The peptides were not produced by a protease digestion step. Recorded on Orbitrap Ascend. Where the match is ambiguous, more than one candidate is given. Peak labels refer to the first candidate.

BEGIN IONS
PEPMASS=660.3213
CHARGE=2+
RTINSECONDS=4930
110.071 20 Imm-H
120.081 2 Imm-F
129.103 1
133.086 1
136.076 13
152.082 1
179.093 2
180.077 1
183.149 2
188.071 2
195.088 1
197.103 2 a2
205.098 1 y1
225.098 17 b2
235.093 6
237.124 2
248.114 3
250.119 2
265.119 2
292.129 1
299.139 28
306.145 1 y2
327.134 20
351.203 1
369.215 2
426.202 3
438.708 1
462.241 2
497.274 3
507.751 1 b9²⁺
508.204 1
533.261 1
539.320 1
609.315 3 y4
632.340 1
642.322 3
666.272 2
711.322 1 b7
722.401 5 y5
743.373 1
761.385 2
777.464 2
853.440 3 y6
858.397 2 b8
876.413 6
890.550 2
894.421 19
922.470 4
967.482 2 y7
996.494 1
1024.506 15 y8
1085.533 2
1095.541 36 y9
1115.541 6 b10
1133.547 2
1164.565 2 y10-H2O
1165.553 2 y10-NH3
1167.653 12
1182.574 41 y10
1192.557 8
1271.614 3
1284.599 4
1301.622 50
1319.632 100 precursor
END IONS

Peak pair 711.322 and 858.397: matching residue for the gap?
It works out to 147.075, which fits phenylalanine (F) (residue mass 147.068).

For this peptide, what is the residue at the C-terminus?
It is tryptophan (W).

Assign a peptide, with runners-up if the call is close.
HSAGNMLFRTW - very strong, 99%